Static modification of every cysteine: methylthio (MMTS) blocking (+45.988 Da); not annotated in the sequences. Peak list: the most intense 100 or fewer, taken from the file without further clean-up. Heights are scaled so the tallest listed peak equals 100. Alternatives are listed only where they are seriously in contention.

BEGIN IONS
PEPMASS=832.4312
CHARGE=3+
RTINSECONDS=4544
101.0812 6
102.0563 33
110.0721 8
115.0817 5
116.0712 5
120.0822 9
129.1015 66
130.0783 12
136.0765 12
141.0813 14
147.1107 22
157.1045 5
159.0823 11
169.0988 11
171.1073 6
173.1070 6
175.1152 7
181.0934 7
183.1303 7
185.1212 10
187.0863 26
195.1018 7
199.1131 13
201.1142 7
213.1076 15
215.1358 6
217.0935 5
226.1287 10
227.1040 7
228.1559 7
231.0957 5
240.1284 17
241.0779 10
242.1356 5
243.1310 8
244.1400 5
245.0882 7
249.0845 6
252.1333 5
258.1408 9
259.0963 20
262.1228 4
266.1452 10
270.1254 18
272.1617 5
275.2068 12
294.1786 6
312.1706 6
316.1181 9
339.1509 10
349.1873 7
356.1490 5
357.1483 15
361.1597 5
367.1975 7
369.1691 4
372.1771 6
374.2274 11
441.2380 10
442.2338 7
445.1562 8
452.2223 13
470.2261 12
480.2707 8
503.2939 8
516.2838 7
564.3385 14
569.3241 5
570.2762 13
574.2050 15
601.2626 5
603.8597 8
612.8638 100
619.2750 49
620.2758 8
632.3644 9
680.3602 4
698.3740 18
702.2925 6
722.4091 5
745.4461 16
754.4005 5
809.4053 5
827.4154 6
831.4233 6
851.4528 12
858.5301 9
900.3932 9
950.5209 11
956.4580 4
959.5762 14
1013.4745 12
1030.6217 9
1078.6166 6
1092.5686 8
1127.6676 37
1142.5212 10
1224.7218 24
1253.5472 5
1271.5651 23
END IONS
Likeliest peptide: ADEEEKPTIEEPPATIIEEVKK
Conf.: secure
Modifications: none
Chemical formula: C109H179N25O41
Bonds covered: 16 of 21
Neutral mass: 2494.272 Da
Order taken from the database: A1-E3, P7-T8, E18-V20
Explained peaks: [(147.1107, "y1"), (275.2068, "y2"), (632.3644, "y5"), (745.4461, "y6"), (858.5301, "y7"), (959.5762, "y8"), (1030.6217, "y9"), (1127.6676, "y10"), (564.3385, "y10(2+)"), (1224.7218, "y11"), (612.8638, "y11(2+)"), (316.1181, "b3"), (445.1562, "b4"), (574.2050, "b5"), (702.2925, "b6"), (900.3932, "b8"), (1013.4745, "b9"), (1142.5212, "b10"), (1271.5651, "b11"), (129.1015, "y1-H2O"), (603.8597, "y11-H2O(2+)"), (1253.5472, "b11-H2O"), (367.1975, "int. PPAT"), (372.1771, "int. IEE"), (441.2380, "int. PTIE"), (570.2762, "int. PTIEE"), (102.0563, "immonium E")]

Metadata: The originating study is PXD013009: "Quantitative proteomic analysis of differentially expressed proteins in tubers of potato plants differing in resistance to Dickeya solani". The biological material was derived from Solanum tuberosum. Conditions of this sample: material: tuber tissue. Protein digestion was performed with trypsin. The peptides were measured on Q Exactive.